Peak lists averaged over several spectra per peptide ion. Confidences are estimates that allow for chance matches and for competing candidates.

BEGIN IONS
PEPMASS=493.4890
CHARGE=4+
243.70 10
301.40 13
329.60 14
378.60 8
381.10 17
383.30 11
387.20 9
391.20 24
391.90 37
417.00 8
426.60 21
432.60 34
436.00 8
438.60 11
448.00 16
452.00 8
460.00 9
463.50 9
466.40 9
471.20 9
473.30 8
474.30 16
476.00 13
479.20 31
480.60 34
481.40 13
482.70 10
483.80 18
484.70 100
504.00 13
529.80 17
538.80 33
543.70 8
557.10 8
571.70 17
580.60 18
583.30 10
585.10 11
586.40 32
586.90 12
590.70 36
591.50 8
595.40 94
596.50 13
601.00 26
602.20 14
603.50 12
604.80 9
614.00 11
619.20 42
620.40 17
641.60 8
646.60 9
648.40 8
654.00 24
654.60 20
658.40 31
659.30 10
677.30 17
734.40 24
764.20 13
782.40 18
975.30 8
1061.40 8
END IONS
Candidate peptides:
  LKDGEDPGYTLYDLSER (0.99)
Modified residues: none; Molecular formula: C86H131N21O32; Calculated monoisotopic mass: 1969.9269 Da; Explained intensity: 34%; Backbone bonds with an ion: 8 of 16
Ion assignments: {"y3+": 391.20, "y5+": 619.20, "y6+": 782.40, "y6++": 391.90, "y9++": 580.60, "b6+": 658.40, "b9+": 975.30, "b10++": 538.80, "b11++": 595.40, "b13++": 734.40, "b9-H2O++": 479.20, "b11-H2O++": 586.40, "b6+ iso1": 659.30}

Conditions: Sample from Escherichia coli. Dissociation method: CID. The fragment scans are low resolution (about ±0.5 m/z).